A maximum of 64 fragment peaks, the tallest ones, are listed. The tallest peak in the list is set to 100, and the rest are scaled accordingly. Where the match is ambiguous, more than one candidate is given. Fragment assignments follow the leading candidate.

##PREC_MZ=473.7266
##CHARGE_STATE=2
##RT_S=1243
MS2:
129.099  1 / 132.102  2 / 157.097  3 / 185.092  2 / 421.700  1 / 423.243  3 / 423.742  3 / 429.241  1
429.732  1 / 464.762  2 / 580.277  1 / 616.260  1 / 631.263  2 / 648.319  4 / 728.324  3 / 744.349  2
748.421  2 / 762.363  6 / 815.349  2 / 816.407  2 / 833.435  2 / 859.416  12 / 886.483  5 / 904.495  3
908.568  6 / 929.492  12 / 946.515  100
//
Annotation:
y1	132.102
y6	648.319
y7	762.363
y8	859.416
b2	185.092
b8	815.349
y7-H2O	744.349
y8-NH3²⁺	421.700
a2	157.097
Top hit: SPNGKESDL
Conf.: 0.99
Not ruled out: none
PTMs: none
Formula: C38H63N11O17
Mass error: -1.8 ppm
Matched intensity: 18%
Cleavages seen: 4 of 8
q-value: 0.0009
Protein: Ribonucleases P/MRP protein subunit POP1 (POP1, Q99575)
Protein positions: 730-738
Taxon: Homo sapiens
Residues whose order the peaks leave open: G4-D8

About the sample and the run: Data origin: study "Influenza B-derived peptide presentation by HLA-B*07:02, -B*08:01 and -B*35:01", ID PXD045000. Sample origin: Homo sapiens. The study identifies influenza B virus peptides presented by HLA-B*07:02, -B*08:01 and -B*35:01, using C1R B-lymphoblastoid cells transfected with each allele, infected with influenza B or left uninfected, and profiling HLA class I immunopeptidomes. This deposit holds the uninfected C1R.B*07:02 and C1R.B*35:01 samples, each split into 9 peptide fraction pools. Conditions of this sample: strain: C1R.B*07:02; material: B-lymphoblastoid cells; genotype: transfected with HLA-B*07:02; treatment: uninfected; extract: HLA class I peptides immunopurified with W6/32 antibody; fraction: pool 6. Digestion enzyme: none used. Measurements were performed with Q Exactive as the instrument.